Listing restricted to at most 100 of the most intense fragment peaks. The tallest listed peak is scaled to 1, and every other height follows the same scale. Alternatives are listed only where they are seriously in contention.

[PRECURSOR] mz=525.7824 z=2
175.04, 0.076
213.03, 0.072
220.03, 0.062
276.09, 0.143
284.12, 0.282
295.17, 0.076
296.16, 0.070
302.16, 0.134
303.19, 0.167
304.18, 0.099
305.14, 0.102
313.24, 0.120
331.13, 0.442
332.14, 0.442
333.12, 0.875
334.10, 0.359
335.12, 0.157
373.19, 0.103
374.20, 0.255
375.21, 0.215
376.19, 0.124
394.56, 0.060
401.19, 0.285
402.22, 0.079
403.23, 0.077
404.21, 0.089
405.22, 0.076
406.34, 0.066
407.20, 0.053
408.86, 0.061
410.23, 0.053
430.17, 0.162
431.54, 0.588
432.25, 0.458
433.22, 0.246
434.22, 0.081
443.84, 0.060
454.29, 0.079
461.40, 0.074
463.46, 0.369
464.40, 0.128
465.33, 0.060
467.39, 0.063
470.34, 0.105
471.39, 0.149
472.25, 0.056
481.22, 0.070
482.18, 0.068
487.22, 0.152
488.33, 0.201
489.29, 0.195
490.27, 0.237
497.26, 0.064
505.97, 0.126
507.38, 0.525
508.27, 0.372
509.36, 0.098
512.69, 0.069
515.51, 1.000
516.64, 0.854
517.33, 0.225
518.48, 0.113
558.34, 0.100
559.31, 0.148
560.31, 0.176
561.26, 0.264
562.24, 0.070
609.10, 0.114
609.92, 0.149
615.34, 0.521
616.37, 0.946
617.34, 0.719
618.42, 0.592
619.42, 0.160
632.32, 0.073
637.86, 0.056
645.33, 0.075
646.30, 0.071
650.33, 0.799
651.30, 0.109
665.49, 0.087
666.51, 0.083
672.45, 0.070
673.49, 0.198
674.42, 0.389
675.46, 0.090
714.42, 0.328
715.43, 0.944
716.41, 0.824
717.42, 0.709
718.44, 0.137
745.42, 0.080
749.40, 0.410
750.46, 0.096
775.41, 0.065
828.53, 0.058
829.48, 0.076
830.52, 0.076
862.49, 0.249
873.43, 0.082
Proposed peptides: {"STLVC(+57.02)TLTR": "secure"}
Mods: carbamidomethylation on C5
Elemental formula: C43H79N13O15S
Precursor mass error: -3.5 ppm
Taxon: Homo sapiens
Neutral mass: 1049.550 Da
Cleavage: one end was not made by the enzyme
Order taken from the database: S1-T2, T6-L7
Peak assignments: 175.04 (y1), 276.09 (y2), 284.12 (b3-18), 302.16 (b3), 401.19 (b4), 402.22 (b4+i), 490.27 (y4), 561.26 (b5), 562.24 (b5+i), 632.32 (y5-18), 650.33 (y5), 651.30 (y5+i), 749.40 (y6), 750.46 (y6+i), 775.41 (b7), 862.49 (y7)

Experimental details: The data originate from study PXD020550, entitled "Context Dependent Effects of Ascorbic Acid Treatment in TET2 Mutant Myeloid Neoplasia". Taxon: Homo sapiens. TET2 band excised from SDS-PAGE gel, destained, in-gel digested; LC-MS/MS on LTQ Orbitrap Elite; searched in Proteome Discoverer for lysine acetylation, label-free quantification of peptide peak areas. Digestion: trypsin. The instrument in this experiment was LTQ Orbitrap Elite; ions were fragmented by CID. Fragments were measured at unit resolution, so match them within 0.5 m/z.